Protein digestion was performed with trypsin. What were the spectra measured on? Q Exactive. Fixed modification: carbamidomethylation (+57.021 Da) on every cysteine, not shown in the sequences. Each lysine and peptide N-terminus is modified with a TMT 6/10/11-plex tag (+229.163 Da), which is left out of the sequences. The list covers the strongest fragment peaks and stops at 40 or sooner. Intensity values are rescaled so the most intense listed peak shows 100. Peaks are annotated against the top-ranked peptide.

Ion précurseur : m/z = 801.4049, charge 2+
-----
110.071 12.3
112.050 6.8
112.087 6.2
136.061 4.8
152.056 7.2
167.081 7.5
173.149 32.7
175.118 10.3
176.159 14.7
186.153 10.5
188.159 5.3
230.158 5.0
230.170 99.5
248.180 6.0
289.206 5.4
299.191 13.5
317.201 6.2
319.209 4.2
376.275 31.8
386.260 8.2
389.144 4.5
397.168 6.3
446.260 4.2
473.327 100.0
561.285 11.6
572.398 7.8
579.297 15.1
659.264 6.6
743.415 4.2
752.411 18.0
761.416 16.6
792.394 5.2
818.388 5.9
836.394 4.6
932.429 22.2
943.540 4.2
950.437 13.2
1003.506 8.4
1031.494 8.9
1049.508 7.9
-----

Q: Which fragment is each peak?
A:
376.28 → y1 +K
473.33 → y2 +P
572.40 → y3 +V
943.54 → y6 +EQN
397.17 → b1 +S[Phospho]
659.26 → b3 +FD
446.26 → b2-H3PO4
561.29 → b3-H3PO4
818.39 → b5-H3PO4
932.43 → b6-H3PO4
1031.49 → b7-H3PO4
752.41 → precursor-H3PO4++
792.39 → precursor-H2O++
230.17 → cleaved tag

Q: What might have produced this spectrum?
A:
- S[Phospho]FDEQNVPK	almost certain, 99%

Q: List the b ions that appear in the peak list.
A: b1 and b3.

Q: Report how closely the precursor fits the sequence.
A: Expected m/z 801.4025; deviation +3.0 ppm.

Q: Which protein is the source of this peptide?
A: Supervillin (SVIL, O95425), residues 707 to 715.

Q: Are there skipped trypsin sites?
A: It has none.